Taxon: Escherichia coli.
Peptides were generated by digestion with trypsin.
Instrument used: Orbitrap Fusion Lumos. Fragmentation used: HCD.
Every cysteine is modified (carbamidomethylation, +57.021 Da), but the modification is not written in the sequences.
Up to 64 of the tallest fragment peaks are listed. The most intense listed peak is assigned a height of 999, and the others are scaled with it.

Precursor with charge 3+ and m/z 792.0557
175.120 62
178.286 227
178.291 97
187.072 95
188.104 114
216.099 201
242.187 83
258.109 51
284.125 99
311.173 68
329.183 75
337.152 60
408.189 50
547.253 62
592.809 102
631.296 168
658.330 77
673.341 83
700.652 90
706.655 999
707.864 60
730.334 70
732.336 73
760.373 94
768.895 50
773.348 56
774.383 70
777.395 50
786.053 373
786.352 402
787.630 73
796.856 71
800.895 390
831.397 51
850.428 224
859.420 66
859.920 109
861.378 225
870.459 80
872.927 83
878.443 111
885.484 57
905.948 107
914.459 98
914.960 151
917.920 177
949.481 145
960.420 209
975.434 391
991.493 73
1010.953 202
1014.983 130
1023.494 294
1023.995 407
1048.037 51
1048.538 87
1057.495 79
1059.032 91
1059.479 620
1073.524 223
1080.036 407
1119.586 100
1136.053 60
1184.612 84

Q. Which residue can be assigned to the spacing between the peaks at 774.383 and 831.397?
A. The gap amounts to 57.014; the matching residue is glycine (G) at residue mass 57.021.

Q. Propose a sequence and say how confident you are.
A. NTLW[Dioxidation]QVGTDHAGIATQM[Oxidation]VVER
Confidence in the match: 0.90

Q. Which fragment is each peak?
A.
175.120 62 y1
178.286 227 ?
178.291 97 ?
187.072 95 ?
188.104 114 a2
216.099 201 b2
242.187 83 ?
258.109 51 ?
284.125 99 ?
311.173 68 b3-H2O
329.183 75 b3
337.152 60 ?
408.189 50 ?
547.253 62 b4
592.809 102 ?
631.296 168 ?
658.330 77 ?
673.341 83 ?
700.652 90 ?
706.655 999 ?
707.864 60 ?
730.334 70 ?
732.336 73 ?
760.373 94 y6-NH3
768.895 50 y15-CH4SO 2+
773.348 56 ?
774.383 70 b6
777.395 50 y6
786.053 373 precursor-H2O 3+
786.352 402 ?
787.630 73 ?
796.856 71 ?
800.895 390 y15 2+
831.397 51 b7
850.428 224 y16 2+
859.420 66 ?
859.920 109 ?
861.378 225 ?
870.459 80 ?
872.927 83 ?
878.443 111 y7
885.484 57 y8-CH4SO
905.948 107 y17-NH3 2+
914.459 98 y17 2+
914.960 151 y17 2+ iso1
917.920 177 ?
949.481 145 y8
960.420 209 ?
975.434 391 ?
991.493 73 y18-CH4SO 2+
1010.953 202 ?
1014.983 130 y18-NH3 2+
1023.494 294 y18 2+
1023.995 407 y18 2+ iso1
1048.037 51 y19-CH4SO 2+
1048.538 87 y19-CH4SO 2+ iso1
1057.495 79 ?
1059.032 91 ?
1059.479 620 ?
1073.524 223 ?
1080.036 407 y19 2+
1119.586 100 y10
1136.053 60 ?
1184.612 84 ?